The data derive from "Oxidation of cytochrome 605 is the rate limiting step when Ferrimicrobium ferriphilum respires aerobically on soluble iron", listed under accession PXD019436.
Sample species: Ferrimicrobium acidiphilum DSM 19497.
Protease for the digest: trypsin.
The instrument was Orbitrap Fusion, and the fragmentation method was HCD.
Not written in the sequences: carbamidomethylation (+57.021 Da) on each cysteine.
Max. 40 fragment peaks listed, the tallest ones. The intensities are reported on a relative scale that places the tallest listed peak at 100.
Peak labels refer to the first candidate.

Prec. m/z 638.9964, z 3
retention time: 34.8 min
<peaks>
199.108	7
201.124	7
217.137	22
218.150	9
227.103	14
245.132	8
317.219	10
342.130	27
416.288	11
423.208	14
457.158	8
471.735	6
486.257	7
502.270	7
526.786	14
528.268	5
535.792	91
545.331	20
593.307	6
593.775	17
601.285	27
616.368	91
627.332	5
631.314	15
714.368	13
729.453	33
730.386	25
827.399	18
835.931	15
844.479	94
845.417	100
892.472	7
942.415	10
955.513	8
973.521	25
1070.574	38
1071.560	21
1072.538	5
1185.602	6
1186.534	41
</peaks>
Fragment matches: 199.11 PE-CO internal | 201.12 y2-NH3 | 217.14 a2 | 218.15 y2 | 227.10 PE internal | 245.13 b2 | 317.22 y3 | 342.13 DPE internal | 416.29 y4 | 423.21 b7++ | 457.16 DPED internal | 471.74 b8++ | 486.26 KEEV internal | 502.27 b4 | 526.79 y10-H2O++ | 535.79 y10++ | 545.33 y5 | 593.31 y11++ | 593.78 b10++ | 616.37 y6 | 631.31 b5 | 729.45 y7 | 730.39 b6 | 827.40 b7-H2O | 835.93 y15++ | 844.48 y8 | 845.42 b7 | 892.47 y16++ | 955.51 y9-H2O | 973.52 y9 | 1070.57 y10 | 1185.60 y11 | 1186.53 b10
Best candidate: MLKEEVDPEDIAEVVAK, 99%
Elemental formula: C83H139N19O30S; Calculated monoisotopic mass: 1913.9656 Da; Precursor mass error: +0.9 ppm; Intensity explained: 91%; Cleavages seen: 14 of 16; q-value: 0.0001; Organism: Ferrimicrobium acidiphilum; Neutral mass: 1913.967 Da